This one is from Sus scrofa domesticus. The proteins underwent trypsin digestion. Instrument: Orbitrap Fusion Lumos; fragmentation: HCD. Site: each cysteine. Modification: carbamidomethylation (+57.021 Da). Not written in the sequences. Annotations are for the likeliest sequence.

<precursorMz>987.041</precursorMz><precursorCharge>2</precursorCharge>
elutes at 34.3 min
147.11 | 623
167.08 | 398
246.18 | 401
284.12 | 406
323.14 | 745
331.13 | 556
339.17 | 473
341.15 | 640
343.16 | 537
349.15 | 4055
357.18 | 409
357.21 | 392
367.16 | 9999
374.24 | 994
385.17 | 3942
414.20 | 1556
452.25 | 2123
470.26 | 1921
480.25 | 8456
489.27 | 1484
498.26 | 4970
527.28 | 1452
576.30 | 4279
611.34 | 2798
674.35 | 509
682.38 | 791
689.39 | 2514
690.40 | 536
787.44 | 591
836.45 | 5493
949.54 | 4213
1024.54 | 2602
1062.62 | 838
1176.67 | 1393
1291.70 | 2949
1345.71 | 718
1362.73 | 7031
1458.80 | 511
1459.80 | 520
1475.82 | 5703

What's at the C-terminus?
Lysine, i.e. K.

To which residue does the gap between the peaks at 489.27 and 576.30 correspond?
Difference 87.03, in line with serine (S) (residue mass 87.03).

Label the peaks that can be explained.
367.16 b4-H2O+, 480.25 b5-H2O+, 1362.73 y12+, 1475.82 y13+, 836.45 y7+, 498.26 b5+, 576.30 y5+, 949.54 y8+, 385.17 b4+, 1291.70 y11+, 611.34 b6+, 1024.54 b10+, 689.39 y6+, 470.26 a5+, 414.20 internal IADN, 489.27 y4+, 1176.67 y10+, 374.24 y3+, 1062.62 y9+, 682.38 b7+, 1345.71 y12-NH3+, 147.11 y1+, 331.13 internal SDQ, 343.16 internal DNI, 1459.80 y13-NH3+ isotope, 1458.80 y13-NH3+, 357.18 a4+, 284.12 b3+, 246.18 y2+, 357.21 y3-NH3+

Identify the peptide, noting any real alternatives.
[-17.0265]-QATTIIADNIIFLSDQVK, near certain, 99%

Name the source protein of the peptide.
Single-stranded DNA-binding protein (SSBP1, A0A8D1Z1T2), residues 128 to 145.

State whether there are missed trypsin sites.
No.